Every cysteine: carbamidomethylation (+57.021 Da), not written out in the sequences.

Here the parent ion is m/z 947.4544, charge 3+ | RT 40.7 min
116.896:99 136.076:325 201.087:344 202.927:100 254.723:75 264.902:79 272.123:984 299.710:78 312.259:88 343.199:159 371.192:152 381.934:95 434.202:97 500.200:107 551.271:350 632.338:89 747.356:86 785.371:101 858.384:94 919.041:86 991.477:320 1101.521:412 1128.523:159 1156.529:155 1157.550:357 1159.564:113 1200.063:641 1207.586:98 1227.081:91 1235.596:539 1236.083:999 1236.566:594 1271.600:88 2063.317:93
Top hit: AEAVASGSGEPREEAGALGPAWDESQLR - probable
Chemical formula: C119H186N36O45
Calculated mass: 2839.3373 Da
Bond coverage: 10 of 27
Observed mass: 2839.341 Da
Stretches of unproven order: A1-E2, G7-E10, P11-A17, L18-G19, P20-W22, E24-R28
Assignments: {"201.087": "b2", "272.123": "b3", "343.199": "a4", "371.192": "b4", "551.271": "y9 2+", "632.338": "y5", "747.356": "y6", "785.371": "b17 2+", "991.477": "y18 2+", "1101.521": "y9", "1156.529": "y22 2+", "1200.063": "y23 2+", "1227.081": "y24-NH3 2+", "1235.596": "y24 2+"}

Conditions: Biological source: Homo sapiens. The sample: strain: HEK293T; medium: DMEM with 10% fetal calf serum and 2 mM glutamine; method: Q Exactive, HCD, label-free. These are HCD spectra.